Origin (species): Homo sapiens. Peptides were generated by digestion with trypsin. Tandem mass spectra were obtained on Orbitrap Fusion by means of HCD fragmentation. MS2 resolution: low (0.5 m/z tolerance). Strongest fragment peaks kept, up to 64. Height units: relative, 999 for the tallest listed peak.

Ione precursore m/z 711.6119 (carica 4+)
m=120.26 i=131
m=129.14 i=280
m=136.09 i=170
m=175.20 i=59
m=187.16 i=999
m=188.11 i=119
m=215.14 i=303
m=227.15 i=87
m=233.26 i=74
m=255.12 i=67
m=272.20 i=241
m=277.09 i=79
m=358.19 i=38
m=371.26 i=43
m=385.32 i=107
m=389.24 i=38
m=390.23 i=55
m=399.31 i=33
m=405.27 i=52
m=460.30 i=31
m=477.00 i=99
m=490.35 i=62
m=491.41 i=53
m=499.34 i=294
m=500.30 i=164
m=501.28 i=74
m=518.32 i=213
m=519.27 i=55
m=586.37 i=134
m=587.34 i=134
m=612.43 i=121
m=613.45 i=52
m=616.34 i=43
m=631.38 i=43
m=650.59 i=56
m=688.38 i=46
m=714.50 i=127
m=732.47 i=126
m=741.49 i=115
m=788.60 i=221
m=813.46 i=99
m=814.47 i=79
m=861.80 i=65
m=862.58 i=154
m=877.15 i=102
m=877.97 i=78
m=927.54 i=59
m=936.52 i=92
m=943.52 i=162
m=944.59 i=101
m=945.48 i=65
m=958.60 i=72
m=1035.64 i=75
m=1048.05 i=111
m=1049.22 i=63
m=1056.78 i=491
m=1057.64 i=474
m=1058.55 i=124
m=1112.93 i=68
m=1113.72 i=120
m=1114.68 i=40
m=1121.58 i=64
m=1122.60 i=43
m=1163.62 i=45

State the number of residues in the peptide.
The peptide has 23 residues.

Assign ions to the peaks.
175.20 (y1 +R), 272.20 (y2 +P), 385.32 (y3 +I), 499.34 (y4 +N), 612.43 (y5 +I), 741.49 (y6 +E), 371.26 (y6^2), 943.52 (y8 +SD), 650.59 (y11^2 +NKN), 477.00 (y12^3 +E), 788.60 (y13^2 +F), 1056.78 (y17^2), 877.15 (y21^3), 215.14 (b2 +TL), 732.47 (b6), 958.60 (b8 +PE), 1121.58 (b9 +Y), 255.12 (y2-NH3), 714.50 (b6-H2O), 187.16 (a2), 120.26 (imm. F), 136.09 (imm. Y), 613.45 (y5+i), 944.59 (y8+i), 1122.60 (b9+i)

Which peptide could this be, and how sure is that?
TLFEKLPEYFFENKNSDEINIPR
Probability correct: 99%

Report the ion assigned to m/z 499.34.
Peak m/z 499.34 -> y4: the last 4 residues (NIPR), charge 1+.

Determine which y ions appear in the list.
y1, y2, y3, y4, y5, y6, y8, y11, y12, y13, y17 and y21.

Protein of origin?
Fanconi anemia group D2 protein (FANCD2, Q9BXW9), residues 152 to 174.